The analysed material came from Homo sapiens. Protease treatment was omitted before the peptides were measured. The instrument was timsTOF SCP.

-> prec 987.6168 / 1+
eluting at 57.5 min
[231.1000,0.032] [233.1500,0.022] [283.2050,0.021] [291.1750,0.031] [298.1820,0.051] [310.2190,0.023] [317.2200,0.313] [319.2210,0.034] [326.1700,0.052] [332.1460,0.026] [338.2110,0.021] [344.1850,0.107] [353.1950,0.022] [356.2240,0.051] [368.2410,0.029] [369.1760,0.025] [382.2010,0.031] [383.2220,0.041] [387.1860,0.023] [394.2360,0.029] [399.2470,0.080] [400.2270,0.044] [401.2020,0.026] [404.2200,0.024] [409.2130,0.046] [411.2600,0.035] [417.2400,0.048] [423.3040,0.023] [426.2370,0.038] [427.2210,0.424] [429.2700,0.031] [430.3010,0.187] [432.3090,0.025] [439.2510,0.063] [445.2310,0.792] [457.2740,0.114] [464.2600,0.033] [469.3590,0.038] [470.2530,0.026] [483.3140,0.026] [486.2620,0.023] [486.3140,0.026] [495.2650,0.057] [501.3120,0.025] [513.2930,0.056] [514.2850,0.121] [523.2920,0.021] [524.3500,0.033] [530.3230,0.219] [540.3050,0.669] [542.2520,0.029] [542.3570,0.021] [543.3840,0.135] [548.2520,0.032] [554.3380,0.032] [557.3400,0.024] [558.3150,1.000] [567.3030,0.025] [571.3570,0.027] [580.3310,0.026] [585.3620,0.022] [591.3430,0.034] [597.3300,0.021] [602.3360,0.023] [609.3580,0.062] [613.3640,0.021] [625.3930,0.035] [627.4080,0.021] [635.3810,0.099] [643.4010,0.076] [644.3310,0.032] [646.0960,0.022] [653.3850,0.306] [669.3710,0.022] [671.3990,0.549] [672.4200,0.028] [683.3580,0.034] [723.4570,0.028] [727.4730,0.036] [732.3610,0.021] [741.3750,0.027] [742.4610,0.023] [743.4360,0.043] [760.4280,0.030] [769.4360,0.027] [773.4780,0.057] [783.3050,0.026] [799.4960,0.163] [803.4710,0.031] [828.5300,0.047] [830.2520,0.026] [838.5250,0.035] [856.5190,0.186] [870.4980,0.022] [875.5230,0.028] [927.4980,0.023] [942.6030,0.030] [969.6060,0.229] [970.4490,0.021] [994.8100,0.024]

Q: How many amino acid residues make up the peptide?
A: The peptide has 9 residues.

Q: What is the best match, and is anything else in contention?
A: TLTEILKGL [firm]

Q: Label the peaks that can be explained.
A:
internal TE 231.10
y3 317.22
internal LTE-H2O 326.17
internal EIL-H2O 338.21
internal LTE 344.19
internal EIL 356.22
a4 417.24
b4-H2O 427.22
y4 430.30
b4 445.23
internal LTEI 457.27
a5 530.32
b5-H2O 540.31
y5 543.38
b5 558.32
a6 643.40
b6-H2O 653.39
b6 671.40
y7 773.48
b7 799.50
a8 828.53
b8 856.52
p-H2O 969.61

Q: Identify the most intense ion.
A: The ion at m/z 558.3150 is b5, corresponding to the first 5 residues (TLTEI), charge 1+.